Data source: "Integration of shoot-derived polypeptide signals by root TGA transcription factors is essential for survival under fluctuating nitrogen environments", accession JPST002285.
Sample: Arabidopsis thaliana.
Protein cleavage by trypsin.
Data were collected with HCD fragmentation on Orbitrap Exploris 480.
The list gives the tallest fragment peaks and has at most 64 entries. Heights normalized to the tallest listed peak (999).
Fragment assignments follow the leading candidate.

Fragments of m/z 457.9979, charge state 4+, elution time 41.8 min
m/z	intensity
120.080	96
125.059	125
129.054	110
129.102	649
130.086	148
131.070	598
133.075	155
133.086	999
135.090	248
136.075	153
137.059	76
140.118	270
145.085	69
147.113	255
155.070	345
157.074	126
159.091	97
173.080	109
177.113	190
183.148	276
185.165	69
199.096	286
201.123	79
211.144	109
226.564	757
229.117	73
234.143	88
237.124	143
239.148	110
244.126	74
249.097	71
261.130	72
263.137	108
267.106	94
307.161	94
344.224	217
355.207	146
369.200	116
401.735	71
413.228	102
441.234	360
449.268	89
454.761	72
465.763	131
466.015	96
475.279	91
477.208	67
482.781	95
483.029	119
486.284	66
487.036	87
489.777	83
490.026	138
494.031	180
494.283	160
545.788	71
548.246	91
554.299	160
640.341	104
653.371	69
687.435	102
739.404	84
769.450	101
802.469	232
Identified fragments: {"y(1)-18": 129.102, "y(1)-17": 130.086, "y(1)": 147.113, "imm W": 159.091, "y(2)-17": 201.123, "b(2)-18": 249.097, "b(2)": 267.106, "y(3)": 355.207, "y(9)^2+": 475.279, "b(4)-18": 477.208, "b(9)^2+": 545.788, "b(5)-18": 548.246, "y(6)": 640.341, "y(7)": 739.404}
Likeliest peptide: EHVEAWKPIVDAVHAK
Probability correct: 90%
Theoretical neutral mass: 1827.9632 Da
Precursor error: -0.4 ppm
Explained intensity: 19%
Backbone bonds with an ion: 6 of 15
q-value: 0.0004